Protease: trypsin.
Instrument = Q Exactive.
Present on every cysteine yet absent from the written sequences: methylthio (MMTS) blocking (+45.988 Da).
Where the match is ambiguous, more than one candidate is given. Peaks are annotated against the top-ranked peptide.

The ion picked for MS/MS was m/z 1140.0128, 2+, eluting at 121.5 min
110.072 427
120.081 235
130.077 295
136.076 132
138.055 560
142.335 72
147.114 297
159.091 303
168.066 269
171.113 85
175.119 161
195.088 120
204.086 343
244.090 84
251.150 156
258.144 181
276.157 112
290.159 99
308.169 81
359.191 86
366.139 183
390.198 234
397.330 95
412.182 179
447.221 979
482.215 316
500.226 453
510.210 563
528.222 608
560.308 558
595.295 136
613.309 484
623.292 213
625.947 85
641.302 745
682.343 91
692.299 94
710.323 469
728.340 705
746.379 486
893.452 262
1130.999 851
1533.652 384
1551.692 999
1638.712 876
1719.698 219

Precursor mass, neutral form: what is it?
Mass (neutral) 2278.011 Da, computed as (m/z − 1.00728) × 2.

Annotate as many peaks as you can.
y1 147.114
y2 276.157
y3 390.198
y4 447.221
y5 560.308
y6 746.379
y7 893.452
y13 1551.692
y14 1638.712
b5 528.222
b6 641.302
b7 728.340
b14 1533.652
b15 1719.698
y2-H2O 258.144
b5-H2O 510.210
b6-H2O 623.292
b7-H2O 710.323
a5 500.226
a6 613.309
p-H2O²⁺ 1130.999
int(LG) 171.113
int(GH) 195.088
int(HL) 251.150
imm H 110.072
imm F 120.081
imm W 159.091

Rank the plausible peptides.
EGFGHLSPDDTTEFWLGNEK
Chance of being right: 99%

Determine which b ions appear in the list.
b5, b6, b7, b14 and b15.